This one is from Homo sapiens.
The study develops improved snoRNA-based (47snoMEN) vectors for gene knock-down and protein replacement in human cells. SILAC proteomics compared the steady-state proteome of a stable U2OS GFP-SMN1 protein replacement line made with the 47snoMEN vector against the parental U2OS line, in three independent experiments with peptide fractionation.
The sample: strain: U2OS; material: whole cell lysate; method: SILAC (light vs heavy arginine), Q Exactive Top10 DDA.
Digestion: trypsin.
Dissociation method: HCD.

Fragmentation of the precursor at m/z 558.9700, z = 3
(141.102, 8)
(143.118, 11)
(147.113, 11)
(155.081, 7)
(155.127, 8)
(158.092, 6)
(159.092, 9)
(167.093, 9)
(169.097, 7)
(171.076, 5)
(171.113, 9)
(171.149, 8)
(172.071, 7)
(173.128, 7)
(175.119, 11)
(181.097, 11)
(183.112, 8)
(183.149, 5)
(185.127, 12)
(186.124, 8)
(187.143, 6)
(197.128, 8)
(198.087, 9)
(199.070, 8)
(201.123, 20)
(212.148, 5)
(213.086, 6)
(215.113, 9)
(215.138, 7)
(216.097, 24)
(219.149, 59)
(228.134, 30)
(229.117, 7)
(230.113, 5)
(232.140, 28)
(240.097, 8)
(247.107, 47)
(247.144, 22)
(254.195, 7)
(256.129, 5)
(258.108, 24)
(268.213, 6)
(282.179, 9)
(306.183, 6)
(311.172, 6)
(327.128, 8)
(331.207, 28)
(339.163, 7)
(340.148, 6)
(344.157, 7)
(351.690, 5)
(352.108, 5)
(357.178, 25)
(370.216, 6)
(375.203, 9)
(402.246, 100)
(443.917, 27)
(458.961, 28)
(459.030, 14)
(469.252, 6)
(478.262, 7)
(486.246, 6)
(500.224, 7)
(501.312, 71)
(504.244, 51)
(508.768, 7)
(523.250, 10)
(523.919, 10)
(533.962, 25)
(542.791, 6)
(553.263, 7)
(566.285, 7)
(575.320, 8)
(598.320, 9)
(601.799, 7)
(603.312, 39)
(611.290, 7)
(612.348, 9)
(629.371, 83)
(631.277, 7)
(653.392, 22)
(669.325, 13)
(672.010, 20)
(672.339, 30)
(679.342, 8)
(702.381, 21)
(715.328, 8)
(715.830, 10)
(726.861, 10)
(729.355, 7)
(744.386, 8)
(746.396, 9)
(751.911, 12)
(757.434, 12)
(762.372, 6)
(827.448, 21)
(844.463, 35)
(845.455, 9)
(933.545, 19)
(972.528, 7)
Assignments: 175.119 is y1 +R; 232.140 is y2 +G; 331.207 is y3 +V; 402.246 is y4 +A; 501.312 is y5 +V; 629.371 is y6 +Q; 757.434 is y7 +Q; 844.463 is y8 +S; 972.528 is y9 +Q; 247.144 is b2 +FV; 375.203 is b3 +Q; 504.244 is b4 +E; 603.312 is b5 +V; 702.381 is b6 +V; 158.092 is y1-NH3; 215.113 is y2-NH3; 612.348 is y6-NH3; 219.149 is a2; 575.320 is a5; 143.118 is int(VA-CO); 171.113 is int(VA); 198.087 is int(QS-H2O); 201.123 is int(EV-CO); 216.097 is int(QS); 228.134 is int(VQ); 229.117 is int(EV); 230.113 is int(QE-CO); 240.097 is int(QE-H2O); 258.108 is int(QE); 339.163 is int(VQE-H2O); 344.157 is int(QSQ); 357.178 is int(VQE)
Ranking: {"FVQEVVQSQQVAVGR with an M+1 precursor": 0.90}
Formula: C73H120N22O23 | Share of listed intensity explained: 53% | Organism: Homo sapiens | Order not fixed by the main ion series: F1-V2